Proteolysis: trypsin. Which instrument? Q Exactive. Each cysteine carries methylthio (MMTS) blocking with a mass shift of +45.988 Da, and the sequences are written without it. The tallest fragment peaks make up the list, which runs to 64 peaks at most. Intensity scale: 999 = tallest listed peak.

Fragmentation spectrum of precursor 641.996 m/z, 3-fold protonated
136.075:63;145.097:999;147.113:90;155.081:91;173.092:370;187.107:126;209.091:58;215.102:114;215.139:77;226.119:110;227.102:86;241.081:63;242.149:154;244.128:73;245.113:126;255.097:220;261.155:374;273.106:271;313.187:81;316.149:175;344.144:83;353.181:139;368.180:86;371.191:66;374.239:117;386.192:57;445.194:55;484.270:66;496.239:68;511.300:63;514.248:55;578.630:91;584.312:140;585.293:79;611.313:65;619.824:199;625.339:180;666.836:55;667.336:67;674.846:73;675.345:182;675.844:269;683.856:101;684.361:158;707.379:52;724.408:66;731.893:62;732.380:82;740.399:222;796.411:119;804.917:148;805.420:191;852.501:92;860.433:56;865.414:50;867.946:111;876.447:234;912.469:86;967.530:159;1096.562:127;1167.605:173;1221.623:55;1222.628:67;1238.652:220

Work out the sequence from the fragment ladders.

Neutral precursor mass: 1922.966 Da, from m/z 641.996 at charge 3+.

y ladder, read from the C-terminal end, beginning with water plus a proton (19.018):
y1 147.113: +128.095 = K
y2 261.155: +114.042 = N
y3 374.239: +113.084 = L/I
y4 511.300: +137.061 = H
y5 625.339: +114.039 = N
y6 724.408: +99.069 = V
y7 852.501: +128.093 = K
y8 967.530: +115.029 = D
y9 1096.562: +129.032 = E
y10 1167.605: +71.043 = A
y11 1238.652: +71.047 = A
Last y ion to whole peptide (MH+): 685.32 = residues left unassigned

Series: b; read from: N-terminus; start: a proton (1.007):
b2 173.092: +172.085 = a gap that could be A + T
b3 316.149: +143.057 = E(+14.02)
b4 445.194: +129.045 = E

Across the two ladders, b 445.194 to the complement of y 1238.652: 241.13 = a gap that could be L/I + Q

Reading, N- to C-terminus: [gap 172.085]E(+14.02)E[gap 241.13]AAEDKVNHLNK (unresolved stretches are given as masses). L is written for L/I.

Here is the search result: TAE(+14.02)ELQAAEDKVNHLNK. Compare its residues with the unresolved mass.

172.085 = TA (calculated 172.085)
241.13 = LQ (calculated 241.143)
Peptide mass: 1922.970 Da (calculated).

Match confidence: 0.90
Identified fragments: 147.113 is y1+ +K | 261.155 is y2+ +N | 374.239 is y3+ +L | 511.300 is y4+ +H | 625.339 is y5+ +N | 724.408 is y6+ +V | 852.501 is y7+ +K | 967.530 is y8+ +D | 484.270 is y8++ | 1096.562 is y9+ +E | 1167.605 is y10+ +A | 584.312 is y10++ | 1238.652 is y11+ +A | 619.824 is y11++ | 683.856 is y12++ +Q | 740.399 is y13++ +L | 804.917 is y14++ +E | 876.447 is y15++ +E(+14.02) | 173.092 is b2+ +TA | 316.149 is b3+ +E(+14.02) | 445.194 is b4+ +E | 244.128 is y2-NH3+ | 707.379 is y6-NH3+ | 1221.623 is y11-NH3+ | 611.313 is y11-NH3++ | 674.846 is y12-H2O++ | 675.345 is y12-NH3++ | 731.893 is y13-NH3++ | 796.411 is y14-NH3++ | 867.946 is y15-NH3++ | 155.081 is b2-H2O+ | 145.097 is a2+ | 187.107 is int AE(+14.02)-CO | 215.102 is int AE(+14.02) | 242.149 is int LQ | 245.113 is int E(+14.02)E-CO | 255.097 is int E(+14.02)E-H2O | 273.106 is int E(+14.02)E | 313.187 is int LQA | 344.144 is int AE(+14.02)E | 353.181 is int ELQ-H2O | 368.180 is int E(+14.02)EL-H2O | 371.191 is int ELQ | 386.192 is int E(+14.02)EL | 514.248 is int E(+14.02)ELQ | 675.844 is y12-NH3++ iso1 | 684.361 is y12++ iso1 | 805.420 is y14++ iso1 | 1222.628 is y11-NH3+ iso1